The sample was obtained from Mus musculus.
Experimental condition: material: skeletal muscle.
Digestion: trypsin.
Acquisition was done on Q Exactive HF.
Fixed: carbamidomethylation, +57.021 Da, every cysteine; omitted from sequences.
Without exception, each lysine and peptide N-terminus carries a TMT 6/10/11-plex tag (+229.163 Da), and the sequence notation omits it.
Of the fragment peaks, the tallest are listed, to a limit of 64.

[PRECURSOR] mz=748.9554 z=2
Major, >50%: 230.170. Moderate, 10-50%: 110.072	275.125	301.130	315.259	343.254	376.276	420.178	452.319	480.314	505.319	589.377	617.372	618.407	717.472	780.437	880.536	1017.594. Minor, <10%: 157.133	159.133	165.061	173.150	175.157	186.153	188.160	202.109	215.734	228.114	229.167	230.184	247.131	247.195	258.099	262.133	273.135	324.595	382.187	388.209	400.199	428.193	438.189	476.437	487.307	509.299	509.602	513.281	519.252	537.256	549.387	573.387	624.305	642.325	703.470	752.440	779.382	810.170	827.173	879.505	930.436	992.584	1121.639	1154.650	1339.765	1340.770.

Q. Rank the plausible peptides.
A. IHHYVIEK
Confidence in the match: 99%

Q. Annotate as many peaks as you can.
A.
110.07  immonium H
230.17  tag ion
247.13  internal HH-CO
273.14  internal HY-CO
275.13  internal HH
301.13  internal HY
315.26  a1
343.25  b1
376.28  y1
400.20  internal HYV
438.19  internal HHY
452.32  a2
480.31  b2
487.31  y2-H2O
505.32  y2
509.30  y6^2+
513.28  internal HYVI
537.26  internal HHYV
589.38  a3
617.37  b3
618.41  y3
717.47  y4
752.44  a4
780.44  b4
879.51  b5
880.54  y5
992.58  b6
1017.59  y6
1121.64  b7
1154.65  y7

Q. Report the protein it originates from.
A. Titin (Ttn, A2ASS6), residues 30269 to 30276.

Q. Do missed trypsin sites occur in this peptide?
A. None were missed.

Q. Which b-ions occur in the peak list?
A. b1, b2, b3, b4, b5, b6 and b7.